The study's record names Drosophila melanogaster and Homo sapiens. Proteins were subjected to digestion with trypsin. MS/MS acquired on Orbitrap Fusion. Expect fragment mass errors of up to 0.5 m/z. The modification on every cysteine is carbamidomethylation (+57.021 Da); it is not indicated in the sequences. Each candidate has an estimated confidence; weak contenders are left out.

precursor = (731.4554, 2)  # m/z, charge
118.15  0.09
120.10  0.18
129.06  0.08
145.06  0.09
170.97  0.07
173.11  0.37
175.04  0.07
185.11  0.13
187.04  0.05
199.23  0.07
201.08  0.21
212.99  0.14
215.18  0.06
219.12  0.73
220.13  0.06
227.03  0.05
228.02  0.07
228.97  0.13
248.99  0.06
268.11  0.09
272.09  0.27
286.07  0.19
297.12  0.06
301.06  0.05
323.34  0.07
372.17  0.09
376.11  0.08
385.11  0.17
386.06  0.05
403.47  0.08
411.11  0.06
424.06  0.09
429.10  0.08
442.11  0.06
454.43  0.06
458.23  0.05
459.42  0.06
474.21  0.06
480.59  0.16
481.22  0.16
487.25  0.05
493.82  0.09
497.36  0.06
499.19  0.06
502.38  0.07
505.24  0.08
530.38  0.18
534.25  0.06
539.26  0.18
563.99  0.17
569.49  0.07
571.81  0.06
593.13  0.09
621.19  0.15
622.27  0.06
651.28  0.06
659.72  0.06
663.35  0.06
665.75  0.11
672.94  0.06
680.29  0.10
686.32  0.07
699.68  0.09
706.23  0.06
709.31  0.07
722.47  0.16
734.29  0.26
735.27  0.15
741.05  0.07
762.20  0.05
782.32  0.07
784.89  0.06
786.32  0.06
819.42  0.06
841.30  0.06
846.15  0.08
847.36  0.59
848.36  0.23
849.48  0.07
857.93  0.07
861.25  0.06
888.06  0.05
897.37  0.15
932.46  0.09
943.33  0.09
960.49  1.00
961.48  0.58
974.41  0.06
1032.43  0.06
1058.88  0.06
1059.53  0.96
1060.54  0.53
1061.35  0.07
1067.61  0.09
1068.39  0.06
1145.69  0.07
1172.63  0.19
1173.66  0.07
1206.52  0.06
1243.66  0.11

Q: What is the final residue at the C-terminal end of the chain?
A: That is valine (V).

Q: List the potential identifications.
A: VAELAHLLIVIATV (prob. 0.99)

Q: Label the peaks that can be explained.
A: y1 118.15; b2 170.97; y2-H2O 201.08; y2 219.12; a3 or y3-H2O 272.09; a4 or y4-H2O 385.11; b10++ 530.38; b6 621.19; b6 iso1 622.27; p-H2O++ 722.47; b7 734.29; b7 iso1 735.27; a8 819.42; b8 847.36; b8 iso1 848.36; a9 932.46; b9 960.49; b9 iso1 961.48; b10 1059.53; b10 iso1 1060.54; b11 1172.63; b11 iso1 1173.66; b12 1243.66